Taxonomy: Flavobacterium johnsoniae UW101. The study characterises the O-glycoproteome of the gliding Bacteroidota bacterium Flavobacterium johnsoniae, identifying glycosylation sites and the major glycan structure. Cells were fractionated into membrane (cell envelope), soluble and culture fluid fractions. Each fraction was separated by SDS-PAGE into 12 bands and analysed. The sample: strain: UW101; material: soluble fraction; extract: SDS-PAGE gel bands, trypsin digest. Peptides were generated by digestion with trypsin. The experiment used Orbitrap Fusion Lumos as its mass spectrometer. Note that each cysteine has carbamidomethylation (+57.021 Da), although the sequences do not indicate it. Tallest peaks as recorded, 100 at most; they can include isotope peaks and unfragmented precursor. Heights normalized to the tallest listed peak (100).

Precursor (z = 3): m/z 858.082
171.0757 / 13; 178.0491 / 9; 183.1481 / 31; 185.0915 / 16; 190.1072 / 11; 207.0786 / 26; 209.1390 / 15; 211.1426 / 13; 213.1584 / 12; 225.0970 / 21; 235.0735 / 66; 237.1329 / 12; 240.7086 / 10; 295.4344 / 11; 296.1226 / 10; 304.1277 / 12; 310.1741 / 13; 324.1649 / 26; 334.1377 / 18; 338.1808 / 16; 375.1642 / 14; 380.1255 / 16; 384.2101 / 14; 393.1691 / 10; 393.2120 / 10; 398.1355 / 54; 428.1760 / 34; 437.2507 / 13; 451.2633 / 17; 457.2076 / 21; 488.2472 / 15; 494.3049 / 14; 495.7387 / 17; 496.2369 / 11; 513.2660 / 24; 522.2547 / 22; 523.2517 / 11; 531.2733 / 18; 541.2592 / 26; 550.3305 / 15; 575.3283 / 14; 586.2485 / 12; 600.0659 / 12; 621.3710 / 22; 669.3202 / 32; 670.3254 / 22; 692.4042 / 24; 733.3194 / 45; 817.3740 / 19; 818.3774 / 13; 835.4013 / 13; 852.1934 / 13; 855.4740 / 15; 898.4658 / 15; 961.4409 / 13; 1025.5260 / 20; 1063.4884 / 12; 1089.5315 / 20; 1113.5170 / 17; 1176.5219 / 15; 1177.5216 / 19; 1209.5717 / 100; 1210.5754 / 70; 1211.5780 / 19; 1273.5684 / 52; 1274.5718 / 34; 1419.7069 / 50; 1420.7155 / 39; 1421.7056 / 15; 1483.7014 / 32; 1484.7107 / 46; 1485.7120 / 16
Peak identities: b2-CH4SO 171.0757 | a2 207.0786 | b2 235.0735 | y2 310.1741 | internal SHV 324.1649 | b3-CH4SO 334.1377 | internal LSH 338.1808 | b3-H2O 380.1255 | y3-CH4SO 393.2120 | b3 398.1355 | internal PSEN 428.1760 | internal LSHV 437.2507 | internal LLSH 451.2633 | y3 457.2076 | b9++ 495.7387 | b9++ isotope 496.2369 | y4-CH4SO 522.2547 | internal PSENI 541.2592 | y4 586.2485 | y5-CH4SO 669.3202 | y5-CH4SO isotope 670.3254 | y5 733.3194 | b8-H2O 835.4013 | b10 1089.5315 | y9 1176.5219 | y9 isotope 1177.5216 | y10-CH4SO 1209.5717 | y10-CH4SO isotope 1210.5754 | y10-CH4SO 2nd isotope 1211.5780 | y10 1273.5684 | y10 isotope 1274.5718 | y12-CH4SO 1419.7069 | y12-CH4SO isotope 1420.7155 | y12 1483.7014 | y12 isotope 1484.7107 | y12 2nd isotope 1485.7120
Candidates, best first:
* M(+15.99)SYAALLSHVPIPSENIFEM(+15.99)YK, high
Mods: oxidation on M1 and oxidation on M20 | Formula: C117H178N26O35S2 | Monoisotopic mass: 2571.2389 Da | From protein: 6-phosphogluconolactonase (pgl, A5FAH5) | Location: 85-106 | Species: Flavobacterium johnsoniae | Observed mass: 2571.224 Da